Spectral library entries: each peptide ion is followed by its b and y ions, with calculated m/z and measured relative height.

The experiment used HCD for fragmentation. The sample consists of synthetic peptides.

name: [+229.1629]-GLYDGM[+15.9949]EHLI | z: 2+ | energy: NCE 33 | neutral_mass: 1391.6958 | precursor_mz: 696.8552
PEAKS
245.1860 5 y2
287.1917 3 b1
382.2449 13 y3
400.2757 8 b2
511.2875 2 y4
563.3391 12 b3
574.7658 100 b8 2+
631.3079 25 b9 2+
678.3660 32 b4
715.3444 6 y6
735.3875 11 b5
830.3713 2 y7
882.4229 9 b6
993.4346 2 y8
1011.4655 29 b7
1148.5244 2 b8

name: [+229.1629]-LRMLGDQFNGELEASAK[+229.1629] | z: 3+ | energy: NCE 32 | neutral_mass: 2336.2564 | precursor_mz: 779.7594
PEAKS
250.1813 4 b2 2+
343.2543 20 b1
372.2436 5 b4 2+
376.2757 80 y1
447.3128 36 y2
458.2678 100 b6 2+
499.3554 7 b2
522.2971 25 b7 2+
534.3448 55 y3
595.8313 12 b8 2+
605.3820 63 y4
652.8528 33 b9 2+
681.3635 26 b10 2+
734.4246 49 y5
743.4799 2 b4
745.8848 55 b11 2+
800.5014 6 b5
802.4268 15 b12 2+
847.5087 25 y6
866.9481 16 b13 2+
902.4667 5 b14 2+
915.5283 39 b6
976.5513 11 y7
1033.5728 12 y8
1043.5869 16 b7
1147.6156 6 y9
1190.6553 7 b8
1304.6982 7 b9
1361.7197 4 b10
1490.7623 7 b11

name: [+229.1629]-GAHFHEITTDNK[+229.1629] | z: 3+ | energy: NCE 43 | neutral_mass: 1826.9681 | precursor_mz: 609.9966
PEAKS
120.0811 15 immonium F
248.1475 12 b3 2+
287.1917 7 b1
321.6817 5 b4 2+
358.2288 39 b2
376.2757 16 y1
390.2112 31 b5 2+
454.7325 33 b6 2+
490.3187 39 y2
495.2877 100 b3
511.2745 3 b7 2+
605.3456 14 y3
642.3561 64 b4
706.3933 14 y4
779.4150 3 b5
807.4410 21 y5
908.4576 3 b6
920.5250 9 y6
1049.5676 4 y7

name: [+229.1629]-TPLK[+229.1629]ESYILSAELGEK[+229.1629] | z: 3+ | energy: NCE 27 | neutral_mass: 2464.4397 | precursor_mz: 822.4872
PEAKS
331.2179 39 b1
338.2156 2 y4 2+
376.2757 33 y1
449.8099 7 b4 2+
505.3183 21 y2
514.3312 17 b5 2+
538.3135 2 y8 2+
541.3547 2 b3
557.8472 14 b6 2+
562.3398 93 y3
639.3789 52 b7 2+
675.4238 41 y4
695.9210 90 b8 2+
752.4630 100 b9 2+
795.9790 57 b10 2+
804.4664 35 y5
831.4976 31 b11 2+
875.5035 20 y6
896.0189 70 b12 2+
952.5609 47 b13 2+
962.5356 34 y7
981.0716 9 b14 2+
1045.5929 8 b15 2+
1068.1218 25 y15 2+
1075.6196 17 y8
1188.7037 5 y9
1351.7671 1 y10
1390.8346 1 b8